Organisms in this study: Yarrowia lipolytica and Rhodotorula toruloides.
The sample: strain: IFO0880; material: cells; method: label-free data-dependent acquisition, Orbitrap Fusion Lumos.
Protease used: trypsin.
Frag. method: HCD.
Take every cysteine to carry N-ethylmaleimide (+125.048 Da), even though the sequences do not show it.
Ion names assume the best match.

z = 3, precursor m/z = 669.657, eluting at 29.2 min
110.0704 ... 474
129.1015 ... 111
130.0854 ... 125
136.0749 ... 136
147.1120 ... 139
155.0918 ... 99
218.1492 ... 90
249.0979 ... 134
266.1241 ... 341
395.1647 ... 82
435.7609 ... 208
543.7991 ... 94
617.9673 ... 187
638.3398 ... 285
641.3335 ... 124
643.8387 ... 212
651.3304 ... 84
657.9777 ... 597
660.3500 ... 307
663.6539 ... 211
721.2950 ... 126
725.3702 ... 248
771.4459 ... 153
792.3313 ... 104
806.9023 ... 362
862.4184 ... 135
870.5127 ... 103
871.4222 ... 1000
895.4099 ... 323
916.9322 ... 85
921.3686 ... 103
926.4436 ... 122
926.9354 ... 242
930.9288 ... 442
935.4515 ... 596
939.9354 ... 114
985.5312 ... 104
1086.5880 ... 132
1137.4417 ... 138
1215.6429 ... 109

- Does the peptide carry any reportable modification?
  No.

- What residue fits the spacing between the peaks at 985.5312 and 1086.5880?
  The difference is 101.0568, which corresponds to threonine (T), residue mass 101.0477.

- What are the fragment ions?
  - 147.1120: y1
- 218.1492: y2
- 771.4459: y8
- 870.5127: y9
- 435.7609: y9 2+
- 985.5312: y10
- 1086.5880: y11
- 543.7991: y11 2+
- 1215.6429: y12
- 643.8387: y13 2+
- 725.3702: y14 2+
- 806.9023: y15 2+
- 871.4222: y16 2+
- 935.4515: y17 2+
- 266.1241: b2
- 395.1647: b3
- 721.2950: b5
- 792.3313: b6
- 921.3686: b7
- 1137.4417: b9
- 895.4099: b16 2+
- 930.9288: b17 2+
- 129.1015: y1-H2O
- 130.0854: y1-NH3
- 862.4184: y16-H2O 2+
- 926.4436: y17-H2O 2+
- 926.9354: y17-NH3 2+
- 249.0979: b2-NH3
- 663.6539: precursor-H2O 3+
- 110.0704: imm. H
- 136.0749: imm. Y

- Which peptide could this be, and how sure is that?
  HQEYYAETDVARPTGAAK
Chance of being right: 99%

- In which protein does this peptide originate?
  BTB domain and ankyrin repeat containing protein (Rt10032_c06g2678, A0A511KE56, Rhodotorula toruloides), residues 1017 to 1034; number of other genes with the same peptide: 1.